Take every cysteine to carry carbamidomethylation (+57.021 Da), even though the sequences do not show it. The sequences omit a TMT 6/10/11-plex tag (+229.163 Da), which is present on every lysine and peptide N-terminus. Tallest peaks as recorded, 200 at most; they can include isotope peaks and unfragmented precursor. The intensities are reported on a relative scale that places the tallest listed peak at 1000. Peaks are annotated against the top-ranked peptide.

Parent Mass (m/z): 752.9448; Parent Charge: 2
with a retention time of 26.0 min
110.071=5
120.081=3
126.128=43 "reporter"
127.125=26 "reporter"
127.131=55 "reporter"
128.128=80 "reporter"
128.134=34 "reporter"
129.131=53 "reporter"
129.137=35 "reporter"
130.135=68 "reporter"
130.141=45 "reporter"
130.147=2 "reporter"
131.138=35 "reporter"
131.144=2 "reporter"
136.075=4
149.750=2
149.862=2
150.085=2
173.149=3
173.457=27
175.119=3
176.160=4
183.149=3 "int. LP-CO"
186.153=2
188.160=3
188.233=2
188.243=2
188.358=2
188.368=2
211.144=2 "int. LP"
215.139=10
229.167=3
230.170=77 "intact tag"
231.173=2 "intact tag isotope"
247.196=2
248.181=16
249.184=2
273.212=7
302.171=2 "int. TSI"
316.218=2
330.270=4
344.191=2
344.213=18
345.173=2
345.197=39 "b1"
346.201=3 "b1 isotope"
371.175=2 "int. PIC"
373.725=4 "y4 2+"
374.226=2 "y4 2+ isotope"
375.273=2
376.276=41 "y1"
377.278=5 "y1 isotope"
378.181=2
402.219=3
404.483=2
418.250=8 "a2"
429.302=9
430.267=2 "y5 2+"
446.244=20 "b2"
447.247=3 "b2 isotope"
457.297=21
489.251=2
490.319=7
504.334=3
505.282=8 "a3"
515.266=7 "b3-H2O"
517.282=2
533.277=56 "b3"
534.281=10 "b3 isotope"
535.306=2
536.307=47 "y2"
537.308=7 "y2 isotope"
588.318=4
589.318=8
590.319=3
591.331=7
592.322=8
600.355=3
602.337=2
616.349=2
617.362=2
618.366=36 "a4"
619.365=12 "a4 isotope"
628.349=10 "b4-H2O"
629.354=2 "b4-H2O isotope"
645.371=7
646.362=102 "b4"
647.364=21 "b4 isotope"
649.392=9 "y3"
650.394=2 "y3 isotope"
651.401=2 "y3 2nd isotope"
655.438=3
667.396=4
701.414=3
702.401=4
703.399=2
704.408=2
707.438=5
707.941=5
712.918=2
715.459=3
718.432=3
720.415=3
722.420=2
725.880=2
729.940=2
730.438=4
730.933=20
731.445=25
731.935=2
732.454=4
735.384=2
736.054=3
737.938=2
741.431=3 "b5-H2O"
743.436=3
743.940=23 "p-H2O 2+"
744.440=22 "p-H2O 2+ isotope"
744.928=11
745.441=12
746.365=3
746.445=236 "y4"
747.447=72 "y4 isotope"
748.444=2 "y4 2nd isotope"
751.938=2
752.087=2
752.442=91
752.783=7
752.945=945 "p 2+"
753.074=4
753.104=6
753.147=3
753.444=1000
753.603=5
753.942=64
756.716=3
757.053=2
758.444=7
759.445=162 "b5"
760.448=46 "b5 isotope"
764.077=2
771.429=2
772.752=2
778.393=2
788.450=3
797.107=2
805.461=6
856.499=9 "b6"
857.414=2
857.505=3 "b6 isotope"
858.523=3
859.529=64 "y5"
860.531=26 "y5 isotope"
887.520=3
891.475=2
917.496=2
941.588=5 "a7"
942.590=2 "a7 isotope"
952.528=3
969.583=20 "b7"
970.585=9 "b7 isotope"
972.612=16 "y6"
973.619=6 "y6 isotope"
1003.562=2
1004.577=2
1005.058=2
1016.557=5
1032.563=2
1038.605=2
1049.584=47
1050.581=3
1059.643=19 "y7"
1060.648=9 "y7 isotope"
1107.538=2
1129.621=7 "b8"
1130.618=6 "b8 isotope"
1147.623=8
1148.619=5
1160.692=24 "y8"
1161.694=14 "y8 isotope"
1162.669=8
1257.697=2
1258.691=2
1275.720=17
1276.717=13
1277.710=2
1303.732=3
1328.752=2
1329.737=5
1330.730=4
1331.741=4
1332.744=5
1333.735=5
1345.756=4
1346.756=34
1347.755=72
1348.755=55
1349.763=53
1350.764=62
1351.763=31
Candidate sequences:
1. DTSILPICK, very high
Modifications: only the fixed ones
Calculated monoisotopic mass: 1503.8736 Da
Mass error: +0.9 ppm
Cleavages seen: 8 of 8

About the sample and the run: This one is from Homo sapiens. Conditions of this sample: material: sperm from semen; clinical group: normal. Protein cleavage by trypsin. Mass spectrometer Orbitrap Fusion, fragmentation HCD.